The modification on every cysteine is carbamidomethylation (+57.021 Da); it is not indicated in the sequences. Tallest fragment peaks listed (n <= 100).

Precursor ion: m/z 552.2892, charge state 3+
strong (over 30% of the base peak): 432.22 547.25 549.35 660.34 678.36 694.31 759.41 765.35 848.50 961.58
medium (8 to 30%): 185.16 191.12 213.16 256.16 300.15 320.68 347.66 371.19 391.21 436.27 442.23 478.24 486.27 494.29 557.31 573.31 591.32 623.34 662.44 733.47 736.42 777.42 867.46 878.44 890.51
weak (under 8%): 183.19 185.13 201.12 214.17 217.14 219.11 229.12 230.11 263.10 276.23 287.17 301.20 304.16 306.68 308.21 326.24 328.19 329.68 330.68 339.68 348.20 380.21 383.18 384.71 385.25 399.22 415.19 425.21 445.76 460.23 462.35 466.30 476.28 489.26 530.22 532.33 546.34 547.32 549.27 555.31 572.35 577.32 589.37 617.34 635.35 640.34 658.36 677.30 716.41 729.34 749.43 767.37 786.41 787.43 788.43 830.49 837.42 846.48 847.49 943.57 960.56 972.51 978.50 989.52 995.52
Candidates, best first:
1. (+43.01)-PLHSLSVLAFDQER | 0.99
Mods: carbamylation on the N-terminus | Chemical formula: C73H115N21O23 | Bond coverage: 10 of 13 | Precursor neutral mass: 1653.846 Da
Ions assigned:
185.13  internal-LA
185.16  internal-VL-CO
191.12  internal-AF-CO
201.12  internal-SL
213.16  internal-VL
219.11  internal-AF
263.10  internal-FD
304.16  y2
330.68  b6-H2O²⁺
339.68  b6²⁺
347.66  y5²⁺
380.21  b7-H2O²⁺
383.18  y6²⁺
391.21  b3
415.19  y3-NH3
432.22  y3
445.76  b8²⁺
460.23  b4-H2O
478.24  b4
530.22  y4-NH3
547.25  y4
573.31  b5-H2O
591.32  b5
660.34  b6-H2O
678.36  b6
694.31  y5
749.43  a7
759.41  b7-H2O
765.35  y6
777.42  b7
878.44  y7
890.51  b8

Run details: The sample was prepared from Homo sapiens. Sample conditions: strain: BT-474; material: cultured breast cancer cells; extract: full proteome, hydrophilic strong anion exchange fractionation; fraction: 12. enzyme=trypsin. Fragmentation: HCD.